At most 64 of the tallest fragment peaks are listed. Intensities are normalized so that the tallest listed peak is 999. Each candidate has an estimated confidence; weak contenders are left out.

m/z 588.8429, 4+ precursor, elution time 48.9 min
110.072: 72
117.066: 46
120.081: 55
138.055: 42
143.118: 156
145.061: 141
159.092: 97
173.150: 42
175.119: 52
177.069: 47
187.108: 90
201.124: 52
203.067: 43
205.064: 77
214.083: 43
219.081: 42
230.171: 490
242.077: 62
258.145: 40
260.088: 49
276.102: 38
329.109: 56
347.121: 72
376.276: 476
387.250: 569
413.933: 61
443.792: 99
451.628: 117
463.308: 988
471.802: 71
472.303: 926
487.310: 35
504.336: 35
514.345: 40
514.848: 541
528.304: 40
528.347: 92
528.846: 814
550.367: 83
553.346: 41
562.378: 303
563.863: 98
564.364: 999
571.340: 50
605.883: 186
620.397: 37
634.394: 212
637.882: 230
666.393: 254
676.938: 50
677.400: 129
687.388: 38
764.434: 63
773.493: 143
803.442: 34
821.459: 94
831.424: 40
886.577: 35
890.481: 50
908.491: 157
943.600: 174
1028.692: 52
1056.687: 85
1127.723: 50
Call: [TMT6plex]-K[TMT6plex]ADIGIAM[Oxidation]GISGSDVSK[TMT6plex]
Posterior probability: 0.99
Also possible: none
Precursor error: +3.7 ppm | Bonds covered: 14 of 16 | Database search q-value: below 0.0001 | Protein: Sodium/potassium-transporting ATPase subunit alpha-2 (Atp1a2, Q6PIE5) | Location: 724-740 | Taxon: Mus musculus | Order not fixed by the main ion series: K1-D3
Fragment ions: 564.36 [b(7) 2+]; 463.31 [y(2)]; 472.30 [b(5) 2+]; 528.85 [b(6) 2+]; 387.25 [b(3) 2+]; 230.17 [whole tag]; 376.28 [y(1)]; 562.38 [y(3)]; 666.39 [b(9) 2+]; 637.88 [b(8) 2+]; 943.60 [b(5)]; 908.49 [y(7)]; 773.49 [b(3)]; 145.06 [internal SG]; 677.40 [y(4)]; 443.79 [b(4) 2+]; 821.46 [y(6)]; 187.11 [internal VS]; 1056.69 [b(6)]; 205.06 [internal M[Oxidation]G]; 347.12 [internal SGSD]; 764.43 [y(5)]; 242.08 [internal GSD-H2O]; 201.12 [internal IS]; 1028.69 [a(6)]; 1127.72 [b(7)]; 890.48 [y(7)-H2O]; 260.09 [internal GSD]; 177.07 [internal M[Oxidation]G-CO]; 117.07 [internal SG-CO]; 203.07 [internal SD]; 219.08 [internal AM[Oxidation]]; 258.15 [internal GIS]; 276.10 [internal AM[Oxidation]G]; 886.58 [b(4)]; 803.44 [y(6)-H2O]

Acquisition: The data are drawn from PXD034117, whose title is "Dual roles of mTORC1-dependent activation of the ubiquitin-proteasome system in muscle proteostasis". The sample was obtained from Mus musculus. Proteins were digested with trypsin. MS used: Q Exactive HF.